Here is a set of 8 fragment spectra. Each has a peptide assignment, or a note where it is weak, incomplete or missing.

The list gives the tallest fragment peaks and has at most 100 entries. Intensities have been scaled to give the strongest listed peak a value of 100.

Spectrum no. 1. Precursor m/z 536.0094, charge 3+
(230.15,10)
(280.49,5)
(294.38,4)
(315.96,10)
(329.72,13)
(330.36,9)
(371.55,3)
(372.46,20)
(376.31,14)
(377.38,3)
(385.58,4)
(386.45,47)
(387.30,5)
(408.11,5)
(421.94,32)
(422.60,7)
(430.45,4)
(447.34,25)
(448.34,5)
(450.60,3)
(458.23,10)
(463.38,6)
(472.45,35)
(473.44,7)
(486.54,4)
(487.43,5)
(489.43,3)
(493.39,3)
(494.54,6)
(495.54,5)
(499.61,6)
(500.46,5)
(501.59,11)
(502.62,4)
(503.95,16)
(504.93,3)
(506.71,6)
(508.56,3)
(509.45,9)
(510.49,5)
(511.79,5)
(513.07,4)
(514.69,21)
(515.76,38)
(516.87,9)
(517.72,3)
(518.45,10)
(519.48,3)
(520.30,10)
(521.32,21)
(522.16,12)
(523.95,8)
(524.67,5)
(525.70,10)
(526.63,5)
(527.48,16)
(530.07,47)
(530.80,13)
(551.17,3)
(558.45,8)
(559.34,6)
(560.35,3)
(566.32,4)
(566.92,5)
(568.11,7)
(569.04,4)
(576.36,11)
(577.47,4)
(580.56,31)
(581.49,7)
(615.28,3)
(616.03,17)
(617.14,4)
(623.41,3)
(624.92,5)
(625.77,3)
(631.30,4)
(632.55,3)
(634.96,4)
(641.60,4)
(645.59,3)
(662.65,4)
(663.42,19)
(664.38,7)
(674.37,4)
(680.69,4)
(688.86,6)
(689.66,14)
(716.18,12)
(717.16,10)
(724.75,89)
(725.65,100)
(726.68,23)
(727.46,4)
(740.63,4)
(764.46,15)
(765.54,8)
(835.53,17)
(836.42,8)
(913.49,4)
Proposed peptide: [+229.1629]-K[+229.1629]ALATSEAK[+229.1629] 99%
PTMs: a TMT 6/10/11-plex tag on the N-terminus, a TMT 6/10/11-plex tag on K1 and a TMT 6/10/11-plex tag on K9
Calculated mass: 1605.0070 Da
Bonds covered: 7 of 8
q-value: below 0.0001
Measured neutral mass: 1605.006 Da
Stretches of unproven order: K1-A2
Explained peaks: 376.31 [y1] | 447.34 [y2] | 576.36 [y3] | 663.42 [y4] | 764.46 [y5] | 835.53 [y6] | 329.72 [b2^2] | 386.45 [b3^2] | 421.94 [b4^2] | 472.45 [b5^2] | 515.76 [b6^2] | 580.56 [b7^2] | 616.03 [b8^2] | 530.07 [parent-18^3] | 377.38 [y1 M+1] | 448.34 [y2 M+1] | 577.47 [y3 M+1] | 664.38 [y4 M+1] | 765.54 [y5 M+1] | 836.42 [y6 M+1]

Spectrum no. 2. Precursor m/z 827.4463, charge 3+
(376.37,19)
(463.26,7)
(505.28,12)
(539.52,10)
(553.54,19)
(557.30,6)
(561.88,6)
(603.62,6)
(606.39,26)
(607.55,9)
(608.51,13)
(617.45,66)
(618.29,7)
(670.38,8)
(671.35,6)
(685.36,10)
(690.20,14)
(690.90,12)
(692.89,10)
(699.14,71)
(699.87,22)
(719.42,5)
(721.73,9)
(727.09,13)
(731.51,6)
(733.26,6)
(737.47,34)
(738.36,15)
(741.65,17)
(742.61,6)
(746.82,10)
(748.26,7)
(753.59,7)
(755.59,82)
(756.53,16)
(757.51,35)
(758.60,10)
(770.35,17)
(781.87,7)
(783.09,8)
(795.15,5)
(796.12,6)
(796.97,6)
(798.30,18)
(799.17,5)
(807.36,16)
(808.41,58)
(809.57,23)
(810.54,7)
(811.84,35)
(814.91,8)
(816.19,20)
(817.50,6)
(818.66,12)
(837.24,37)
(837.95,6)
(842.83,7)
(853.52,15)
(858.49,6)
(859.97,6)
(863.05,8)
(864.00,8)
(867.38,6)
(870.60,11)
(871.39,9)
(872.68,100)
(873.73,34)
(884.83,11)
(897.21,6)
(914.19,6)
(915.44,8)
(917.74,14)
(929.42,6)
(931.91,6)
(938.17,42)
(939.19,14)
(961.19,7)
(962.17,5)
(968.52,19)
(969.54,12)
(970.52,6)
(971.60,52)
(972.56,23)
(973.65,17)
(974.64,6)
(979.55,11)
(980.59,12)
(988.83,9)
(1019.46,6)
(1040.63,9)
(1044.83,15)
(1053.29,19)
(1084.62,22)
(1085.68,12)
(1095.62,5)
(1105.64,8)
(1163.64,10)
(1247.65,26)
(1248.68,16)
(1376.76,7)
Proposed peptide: [+229.1629]-DLVLSPNHQYLYAMTEK[+229.1629] 99%
PTMs: a TMT 6/10/11-plex tag on the N-terminus and a TMT 6/10/11-plex tag on K17
Calculated mass: 2479.3187 Da
Bonds covered: 13 of 16
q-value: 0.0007
Measured neutral mass: 2479.317 Da
Stretches of unproven order: D1-V3, P6-N7
Explained peaks: 376.37 [y1] | 505.28 [y2] | 606.39 [y3] | 737.47 [y4] | 808.41 [y5] | 971.60 [y6] | 1084.62 [y7] | 1247.65 [y8] | 557.30 [b3] | 670.38 [b4] | 757.51 [b5] | 968.52 [b7] | 1105.64 [b8] | 553.54 [b8^2] | 617.45 [b9^2] | 699.14 [b10^2] | 755.59 [b11^2] | 837.24 [b12^2] | 872.68 [b13^2] | 938.17 [b14^2] | 988.83 [b15^2] | 1053.29 [b16^2] | 719.42 [y4-18] | 608.51 [b9-18^2] | 979.55 [b15-18^2] | 607.55 [y3 M+1] | 738.36 [y4 M+1] | 758.60 [b5 M+1] | 809.57 [y5 M+1] | 969.54 [b7 M+1] | 972.56 [y6 M+1] | 1085.68 [y7 M+1] | 1248.68 [y8 M+1]

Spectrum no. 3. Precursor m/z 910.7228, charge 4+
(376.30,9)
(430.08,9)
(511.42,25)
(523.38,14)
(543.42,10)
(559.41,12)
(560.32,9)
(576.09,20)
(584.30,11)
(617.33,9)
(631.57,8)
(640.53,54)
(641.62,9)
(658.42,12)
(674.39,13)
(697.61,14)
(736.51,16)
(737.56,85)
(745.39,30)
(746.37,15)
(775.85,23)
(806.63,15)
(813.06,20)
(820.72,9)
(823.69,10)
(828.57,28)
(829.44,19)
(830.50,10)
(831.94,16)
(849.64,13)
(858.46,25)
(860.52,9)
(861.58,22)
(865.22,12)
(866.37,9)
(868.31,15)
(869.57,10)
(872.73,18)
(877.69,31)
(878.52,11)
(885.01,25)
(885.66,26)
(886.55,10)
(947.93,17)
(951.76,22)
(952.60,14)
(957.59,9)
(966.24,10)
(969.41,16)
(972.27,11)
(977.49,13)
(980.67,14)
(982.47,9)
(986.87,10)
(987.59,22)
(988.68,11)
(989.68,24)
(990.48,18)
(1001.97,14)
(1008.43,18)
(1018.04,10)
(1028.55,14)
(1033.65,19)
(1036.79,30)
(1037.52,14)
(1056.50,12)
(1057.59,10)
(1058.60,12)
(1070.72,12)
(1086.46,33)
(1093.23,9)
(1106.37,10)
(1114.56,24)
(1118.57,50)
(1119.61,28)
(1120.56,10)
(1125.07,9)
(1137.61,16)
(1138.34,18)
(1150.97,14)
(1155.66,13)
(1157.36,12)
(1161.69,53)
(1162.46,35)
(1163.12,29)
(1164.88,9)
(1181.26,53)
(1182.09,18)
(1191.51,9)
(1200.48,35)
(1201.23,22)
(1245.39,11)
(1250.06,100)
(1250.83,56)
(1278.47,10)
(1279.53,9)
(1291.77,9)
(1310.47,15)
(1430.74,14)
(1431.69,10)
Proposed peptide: [+229.1629]-ALEMAIEAGAEDVK[+229.1629]ETEDEEERNVFK[+229.1629] 99%
PTMs: a TMT 6/10/11-plex tag on the N-terminus, a TMT 6/10/11-plex tag on K14 and a TMT 6/10/11-plex tag on K26
Calculated mass: 3638.8594 Da
Bonds covered: 15 of 25
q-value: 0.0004
Measured neutral mass: 3638.862 Da
Stretches of unproven order: A1-E3, G9-E11, V13-K14, T16-D18, E21-R22, N23-V24
Explained peaks: 376.30 [y1] | 523.38 [y2] | 736.51 [y4] | 640.53 [y8^2] | 877.69 [y12^2] | 737.56 [y14^3] | 1163.12 [y15^2] | 1291.77 [y18^2] | 543.42 [b3] | 674.39 [b4] | 745.39 [b5] | 858.46 [b6] | 987.59 [b7] | 1058.60 [b8] | 1430.74 [b12] | 1008.43 [b15^2] | 1181.26 [b18^2] | 1310.47 [b20^2] | 746.37 [b5 M+1] | 988.68 [b7 M+1] | 1431.69 [b12 M+1]

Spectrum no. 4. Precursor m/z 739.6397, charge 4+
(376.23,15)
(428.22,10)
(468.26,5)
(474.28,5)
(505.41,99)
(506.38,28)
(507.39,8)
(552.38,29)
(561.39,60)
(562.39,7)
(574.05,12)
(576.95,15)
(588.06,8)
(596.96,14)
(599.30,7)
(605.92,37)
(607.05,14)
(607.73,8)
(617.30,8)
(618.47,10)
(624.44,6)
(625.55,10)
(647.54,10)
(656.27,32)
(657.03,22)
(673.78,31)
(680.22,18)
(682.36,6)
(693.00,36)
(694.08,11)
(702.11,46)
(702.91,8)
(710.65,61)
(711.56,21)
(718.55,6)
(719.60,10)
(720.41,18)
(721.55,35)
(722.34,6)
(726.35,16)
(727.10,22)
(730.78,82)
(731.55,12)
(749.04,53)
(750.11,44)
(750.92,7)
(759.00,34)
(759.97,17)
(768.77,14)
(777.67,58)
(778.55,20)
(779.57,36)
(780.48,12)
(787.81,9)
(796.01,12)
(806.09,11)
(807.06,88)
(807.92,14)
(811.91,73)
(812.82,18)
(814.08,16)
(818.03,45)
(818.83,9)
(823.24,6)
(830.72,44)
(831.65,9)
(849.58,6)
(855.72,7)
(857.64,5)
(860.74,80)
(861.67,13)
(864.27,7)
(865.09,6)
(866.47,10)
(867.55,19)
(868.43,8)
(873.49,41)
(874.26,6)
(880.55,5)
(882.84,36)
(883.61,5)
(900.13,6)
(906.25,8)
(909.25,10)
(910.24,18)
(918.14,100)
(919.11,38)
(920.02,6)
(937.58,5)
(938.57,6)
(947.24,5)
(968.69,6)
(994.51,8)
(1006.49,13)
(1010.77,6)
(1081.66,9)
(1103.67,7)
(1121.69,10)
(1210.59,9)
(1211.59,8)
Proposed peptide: [+229.1629]-YLSSVSSQETQGGPLAPM[+15.9949]TGTIEK[+229.1629] 99%
PTMs: a TMT 6/10/11-plex tag on the N-terminus, oxidation on M18 and a TMT 6/10/11-plex tag on K24
Calculated mass: 2954.5312 Da
Bonds covered: 15 of 23
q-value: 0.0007
Measured neutral mass: 2954.530 Da
Stretches of unproven order: Y1-S4, S7-Q8, P14-L15, P17-G20
Explained peaks: 376.23 [y1] | 505.41 [y2] | 618.47 [y3] | 719.60 [y4] | 1121.69 [y8] | 561.39 [y8^2] | 702.11 [y11^2] | 730.78 [y12^2] | 759.00 [y13^2] | 823.24 [y14^2] | 873.49 [y15^2] | 680.22 [b4] | 779.57 [b5] | 866.47 [b6] | 1081.66 [b8] | 1210.59 [b9] | 749.04 [b12^2] | 777.67 [b13^2] | 882.84 [b15^2] | 918.14 [b16^2] | 1006.49 [y7-18] | 1103.67 [y8-18] | 780.48 [b5 M+1] | 1211.59 [b9 M+1]

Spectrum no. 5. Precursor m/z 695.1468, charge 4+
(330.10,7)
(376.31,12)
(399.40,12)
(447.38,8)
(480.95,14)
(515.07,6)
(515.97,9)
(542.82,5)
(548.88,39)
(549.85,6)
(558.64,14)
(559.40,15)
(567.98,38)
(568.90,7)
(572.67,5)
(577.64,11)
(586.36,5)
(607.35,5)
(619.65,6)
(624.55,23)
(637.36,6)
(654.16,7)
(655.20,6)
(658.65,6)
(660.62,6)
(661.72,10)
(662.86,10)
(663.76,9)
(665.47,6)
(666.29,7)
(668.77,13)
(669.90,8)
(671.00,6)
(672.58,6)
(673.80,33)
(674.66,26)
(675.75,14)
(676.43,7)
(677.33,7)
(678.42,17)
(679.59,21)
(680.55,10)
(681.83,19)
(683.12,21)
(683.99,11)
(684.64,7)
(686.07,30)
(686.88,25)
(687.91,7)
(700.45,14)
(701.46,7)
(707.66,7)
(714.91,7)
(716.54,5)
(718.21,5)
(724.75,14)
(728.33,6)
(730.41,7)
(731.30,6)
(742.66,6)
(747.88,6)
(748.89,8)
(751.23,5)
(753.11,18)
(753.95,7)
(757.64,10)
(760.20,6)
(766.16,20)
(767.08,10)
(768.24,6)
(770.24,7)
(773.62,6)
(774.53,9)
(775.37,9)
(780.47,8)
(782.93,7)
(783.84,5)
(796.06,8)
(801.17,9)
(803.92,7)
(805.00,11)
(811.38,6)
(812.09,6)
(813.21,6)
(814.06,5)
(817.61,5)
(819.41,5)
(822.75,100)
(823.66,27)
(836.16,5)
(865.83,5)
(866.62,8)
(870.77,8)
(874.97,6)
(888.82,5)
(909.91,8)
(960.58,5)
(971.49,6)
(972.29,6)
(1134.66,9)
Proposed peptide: [+229.1629]-LPPYPYSSPSLVLPTQPHTPK[+229.1629] 99%
PTMs: a TMT 6/10/11-plex tag on the N-terminus and a TMT 6/10/11-plex tag on K21
Calculated mass: 2776.5569 Da
Bonds covered: 6 of 20
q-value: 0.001
Measured neutral mass: 2776.558 Da
Stretches of unproven order: L1-Y4, P5-Y6, P9-L11, L13-P20
Explained peaks: 376.31 [y1] | 624.55 [y9^2] | 673.80 [y10^2] | 548.88 [y13^3] | 700.45 [b4] | 960.58 [b6] | 766.16 [b12^2] | 567.98 [y8^2 or b8^2] | 822.75 [y13^2 or b13^2] | 1134.66 [y8 or b8] | 701.46 [b4 M+1]

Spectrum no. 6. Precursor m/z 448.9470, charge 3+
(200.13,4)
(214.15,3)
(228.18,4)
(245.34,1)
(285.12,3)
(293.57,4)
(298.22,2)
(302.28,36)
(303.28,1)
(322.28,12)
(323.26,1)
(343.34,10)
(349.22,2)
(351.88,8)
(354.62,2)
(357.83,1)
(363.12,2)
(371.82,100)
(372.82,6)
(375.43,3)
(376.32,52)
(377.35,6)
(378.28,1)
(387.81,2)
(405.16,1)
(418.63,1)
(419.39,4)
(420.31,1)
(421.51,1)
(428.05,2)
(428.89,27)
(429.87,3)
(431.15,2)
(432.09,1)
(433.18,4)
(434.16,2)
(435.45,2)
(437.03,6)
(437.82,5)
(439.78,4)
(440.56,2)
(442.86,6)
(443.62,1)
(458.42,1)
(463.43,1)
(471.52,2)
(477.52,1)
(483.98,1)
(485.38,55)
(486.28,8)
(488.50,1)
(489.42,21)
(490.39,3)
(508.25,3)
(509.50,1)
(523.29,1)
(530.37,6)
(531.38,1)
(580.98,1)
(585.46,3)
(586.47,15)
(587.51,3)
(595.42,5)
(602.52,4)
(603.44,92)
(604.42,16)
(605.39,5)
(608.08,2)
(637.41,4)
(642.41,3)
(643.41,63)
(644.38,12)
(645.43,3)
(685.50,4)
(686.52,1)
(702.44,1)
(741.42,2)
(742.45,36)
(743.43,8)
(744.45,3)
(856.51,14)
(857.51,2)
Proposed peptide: [+229.1629]-ADNLVNLK[+229.1629] 99%
PTMs: a TMT 6/10/11-plex tag on the N-terminus and a TMT 6/10/11-plex tag on K8
Calculated mass: 1343.8178 Da
Bonds covered: 5 of 7
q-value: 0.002
Measured neutral mass: 1343.819 Da
Stretches of unproven order: A1-N3
Explained peaks: 376.32 [y1] | 489.42 [y2] | 603.44 [y3] | 302.28 [y3^2] | 351.88 [y4^2] | 530.37 [b3] | 643.41 [b4] | 322.28 [b4^2] | 742.45 [b5] | 371.82 [b5^2] | 856.51 [b6] | 428.89 [b6^2] | 485.38 [b7^2] | 585.46 [y3-18] | 586.47 [y3-17] | 685.50 [y4-17] | 377.35 [y1 M+1] | 490.39 [y2 M+1] | 531.38 [b3 M+1] | 587.51 [y3-17 M+1] | 604.42 [y3 M+1] | 644.38 [b4 M+1] | 686.52 [y4-17 M+1] | 743.43 [b5 M+1] | 857.51 [b6 M+1]

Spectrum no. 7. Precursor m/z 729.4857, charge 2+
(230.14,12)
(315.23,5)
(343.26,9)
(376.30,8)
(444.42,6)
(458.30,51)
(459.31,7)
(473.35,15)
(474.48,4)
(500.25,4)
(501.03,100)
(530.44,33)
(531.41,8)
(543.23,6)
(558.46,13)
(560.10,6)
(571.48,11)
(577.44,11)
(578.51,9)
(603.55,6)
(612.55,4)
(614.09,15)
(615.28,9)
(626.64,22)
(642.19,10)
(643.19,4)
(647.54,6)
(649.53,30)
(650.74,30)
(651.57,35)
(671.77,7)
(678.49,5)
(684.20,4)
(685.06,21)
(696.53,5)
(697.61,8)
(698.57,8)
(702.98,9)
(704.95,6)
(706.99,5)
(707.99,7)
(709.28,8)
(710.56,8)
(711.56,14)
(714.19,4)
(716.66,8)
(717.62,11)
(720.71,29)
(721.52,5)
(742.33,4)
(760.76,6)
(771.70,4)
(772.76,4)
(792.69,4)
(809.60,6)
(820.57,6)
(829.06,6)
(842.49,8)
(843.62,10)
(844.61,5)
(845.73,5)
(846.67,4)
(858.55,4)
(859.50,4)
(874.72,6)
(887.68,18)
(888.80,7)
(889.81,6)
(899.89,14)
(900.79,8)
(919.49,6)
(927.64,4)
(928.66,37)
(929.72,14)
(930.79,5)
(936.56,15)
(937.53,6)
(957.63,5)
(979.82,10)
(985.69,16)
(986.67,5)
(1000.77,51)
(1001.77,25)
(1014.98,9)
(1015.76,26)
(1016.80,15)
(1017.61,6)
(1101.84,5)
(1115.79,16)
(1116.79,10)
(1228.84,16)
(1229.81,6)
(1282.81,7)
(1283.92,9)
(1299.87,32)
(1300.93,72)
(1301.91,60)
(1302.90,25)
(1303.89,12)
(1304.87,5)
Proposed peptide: [+229.1629]-LDLK[+229.1629]GPK[+229.1629] 30%; [+229.1629]-IDIK[+229.1629]GPK[+229.1629] 30%; [+229.1629]-LDIK[+229.1629]GPK[+229.1629] 30%
The sequence fits with Ile and with Leu.
Measured neutral mass: 1456.957 Da
Explained peaks (first sequence): 376.30 [y1] | 473.35 [y2] | 530.44 [y3] | 887.68 [y4] | 444.42 [y4^2] | 1000.77 [y5] | 501.03 [y5^2] | 1115.79 [y6] | 558.46 [y6^2] | 343.26 [b1] | 458.30 [b2] | 571.48 [b3] | 928.66 [b4] | 985.69 [b5] | 315.23 [a1] | 720.71 [parent-18^2] | 459.31 [b2 M+1] | 474.48 [y2 M+1] | 531.41 [y3 M+1] | 888.80 [y4 M+1] | 929.72 [b4 M+1] | 986.67 [b5 M+1] | 1001.77 [y5 M+1] | 1116.79 [y6 M+1]

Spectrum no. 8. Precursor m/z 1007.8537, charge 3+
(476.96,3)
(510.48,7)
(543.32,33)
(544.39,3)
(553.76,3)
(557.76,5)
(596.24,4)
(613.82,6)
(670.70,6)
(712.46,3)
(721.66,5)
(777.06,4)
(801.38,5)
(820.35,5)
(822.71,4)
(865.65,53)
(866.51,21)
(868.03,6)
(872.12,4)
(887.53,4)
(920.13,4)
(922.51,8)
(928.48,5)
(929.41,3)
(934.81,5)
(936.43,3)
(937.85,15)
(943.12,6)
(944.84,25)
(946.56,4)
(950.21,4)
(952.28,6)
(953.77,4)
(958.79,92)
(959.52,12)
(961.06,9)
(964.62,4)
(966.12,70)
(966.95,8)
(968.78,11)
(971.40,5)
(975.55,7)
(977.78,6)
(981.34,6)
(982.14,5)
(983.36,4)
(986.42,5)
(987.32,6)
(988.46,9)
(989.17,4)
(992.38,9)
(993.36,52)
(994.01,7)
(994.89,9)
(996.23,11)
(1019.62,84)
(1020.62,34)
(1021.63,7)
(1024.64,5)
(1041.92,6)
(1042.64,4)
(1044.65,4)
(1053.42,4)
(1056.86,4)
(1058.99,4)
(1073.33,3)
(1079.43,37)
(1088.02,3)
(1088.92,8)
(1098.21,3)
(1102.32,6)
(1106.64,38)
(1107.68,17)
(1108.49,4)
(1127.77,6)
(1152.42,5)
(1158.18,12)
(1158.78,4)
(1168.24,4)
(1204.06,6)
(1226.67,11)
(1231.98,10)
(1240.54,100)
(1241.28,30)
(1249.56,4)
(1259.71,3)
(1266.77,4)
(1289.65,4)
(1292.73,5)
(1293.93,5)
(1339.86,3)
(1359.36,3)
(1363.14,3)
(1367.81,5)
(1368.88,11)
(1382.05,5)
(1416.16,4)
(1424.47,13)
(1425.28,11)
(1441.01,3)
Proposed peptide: [+229.1629]-GHGDILQYLLTC[+57.0215]EWSPGPPQPGTLR 99%
PTMs: a TMT 6/10/11-plex tag on the N-terminus and carbamidomethylation on C12
Calculated mass: 3020.5381 Da
Bonds covered: 10 of 24
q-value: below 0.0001
Measured neutral mass: 3020.539 Da
Stretches of unproven order: G1-D4, I5-L9, T11-E13, P18-Q20, P21-L24
Explained peaks: 543.32 [y5] | 922.51 [y9] | 1019.62 [y10] | 1106.64 [y11] | 1292.73 [y12] | 596.24 [b4] | 1226.67 [b9] | 1339.86 [b10] | 958.79 [b14^2] | 1079.43 [b17^2] | 1240.54 [b20^2] | 1424.47 [b24^2] | 865.65 [b13^2 or y8] | 544.39 [y5 M+1] | 1020.62 [y10 M+1] | 1107.68 [y11 M+1] | 1293.93 [y12 M+1]

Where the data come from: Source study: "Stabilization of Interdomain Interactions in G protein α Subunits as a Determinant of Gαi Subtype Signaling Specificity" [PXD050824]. The sample under study is from Homo sapiens. On-bead tryptic digestion of proximity-labeled proteins, TMT 11-plex labeling, high-pH reversed-phase fractionation into eight fractions; nanoLC C18 50 cm, Orbitrap Fusion with multinotch SPS-MS3 quantitation. The proteins were cleaved with trypsin. The instrument was Orbitrap Fusion, and the fragmentation method was CID. Low-resolution MS/MS; allow 0.5 m/z on fragment masses.